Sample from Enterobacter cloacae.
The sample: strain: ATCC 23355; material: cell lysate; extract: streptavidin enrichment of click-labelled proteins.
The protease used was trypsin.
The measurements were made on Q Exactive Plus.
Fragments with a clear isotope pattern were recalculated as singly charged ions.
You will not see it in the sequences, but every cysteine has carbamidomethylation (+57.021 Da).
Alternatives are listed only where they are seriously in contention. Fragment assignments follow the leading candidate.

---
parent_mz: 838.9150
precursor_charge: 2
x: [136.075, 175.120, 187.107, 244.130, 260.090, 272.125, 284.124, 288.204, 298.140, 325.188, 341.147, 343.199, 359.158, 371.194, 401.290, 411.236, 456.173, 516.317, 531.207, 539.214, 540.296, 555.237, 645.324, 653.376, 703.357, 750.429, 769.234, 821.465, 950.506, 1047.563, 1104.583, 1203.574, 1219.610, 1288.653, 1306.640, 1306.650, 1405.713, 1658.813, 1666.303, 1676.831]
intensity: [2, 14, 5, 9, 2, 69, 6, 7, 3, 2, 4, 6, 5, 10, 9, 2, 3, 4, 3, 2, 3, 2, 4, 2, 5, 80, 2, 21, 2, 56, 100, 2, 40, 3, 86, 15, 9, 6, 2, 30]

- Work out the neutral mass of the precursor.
  The calculation (m/z − 1.00728) × 2 returns 1675.815 Da.

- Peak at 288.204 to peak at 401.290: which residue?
  The two peaks differ by 113.086; this matches leucine or isoleucine (L/I), residue mass 113.084.

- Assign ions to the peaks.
  y1 at 175.120 | int(VS) at 187.107 | a3 at 244.130 | int(SDG) at 260.090 | b3 at 272.125 | int(GPE) at 284.124 | y2 at 288.204 | int(PEA) at 298.140 | a4 at 343.199 | int(VSDG) at 359.158 | b4 at 371.194 | y3 at 401.290 | y4 at 516.317 | b6-H2O at 555.237 | y5 at 653.376 | y13++ at 703.357 | y6 at 750.429 | y7 at 821.465 | y8 at 950.506 | y9 at 1047.563 | y10 at 1104.583 | y11 at 1219.610 | y12 at 1306.640 | y13 at 1405.713 | precursor at 1676.831

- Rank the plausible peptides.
  GDVVSDGPEAPHDILR
Match probability: 99%
Competing matches: none found

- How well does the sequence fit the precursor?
  The calculated m/z equals 838.9156; accordingly, the error equals -0.7 ppm.